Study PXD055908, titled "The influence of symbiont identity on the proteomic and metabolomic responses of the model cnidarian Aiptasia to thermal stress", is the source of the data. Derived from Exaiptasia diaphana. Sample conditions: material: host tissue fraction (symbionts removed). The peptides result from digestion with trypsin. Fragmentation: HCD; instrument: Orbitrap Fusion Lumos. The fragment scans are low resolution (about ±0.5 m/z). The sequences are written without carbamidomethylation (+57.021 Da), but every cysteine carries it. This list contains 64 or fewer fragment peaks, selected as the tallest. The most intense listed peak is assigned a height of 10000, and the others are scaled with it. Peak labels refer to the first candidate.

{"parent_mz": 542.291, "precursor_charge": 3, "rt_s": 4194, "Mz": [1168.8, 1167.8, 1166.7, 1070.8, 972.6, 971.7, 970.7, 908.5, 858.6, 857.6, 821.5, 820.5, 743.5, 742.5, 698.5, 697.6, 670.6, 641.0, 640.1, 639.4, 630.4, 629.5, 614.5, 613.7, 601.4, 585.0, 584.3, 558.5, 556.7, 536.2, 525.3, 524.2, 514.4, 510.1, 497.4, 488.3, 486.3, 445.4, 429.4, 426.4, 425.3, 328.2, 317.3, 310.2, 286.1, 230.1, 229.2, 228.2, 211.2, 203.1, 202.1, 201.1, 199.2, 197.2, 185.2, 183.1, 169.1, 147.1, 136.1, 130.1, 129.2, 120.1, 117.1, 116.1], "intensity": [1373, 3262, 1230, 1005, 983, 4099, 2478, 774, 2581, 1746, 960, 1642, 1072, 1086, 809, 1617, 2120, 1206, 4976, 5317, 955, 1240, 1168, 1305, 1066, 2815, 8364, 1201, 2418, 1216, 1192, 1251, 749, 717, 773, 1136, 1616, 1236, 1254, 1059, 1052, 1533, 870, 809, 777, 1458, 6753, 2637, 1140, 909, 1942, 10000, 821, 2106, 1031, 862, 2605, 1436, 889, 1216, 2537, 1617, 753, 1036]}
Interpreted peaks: {"147.1": "y1+ +K", "445.4": "y4+ +NAL", "558.5": "y5+ +I", "820.5": "y7+ +DF", "556.7": "y9++ +YK", "613.7": "y10++ +D", "670.6": "y11++ +I", "286.1": "b3+ +DGL", "514.4": "b5+ +ID", "129.2": "y1-H2O+", "497.4": "b5-NH3+", "486.3": "a5+", "120.1": "imm. F", "136.1": "imm. Y", "821.5": "y7+ isotope"}
Possible identities: {"DGLIDYKDFINALK": 0.95}
Chemical formula: C75H117N17O23; Intensity explained: 18%; Bond coverage: 7 of 13; Taxon: Exaiptasia diaphana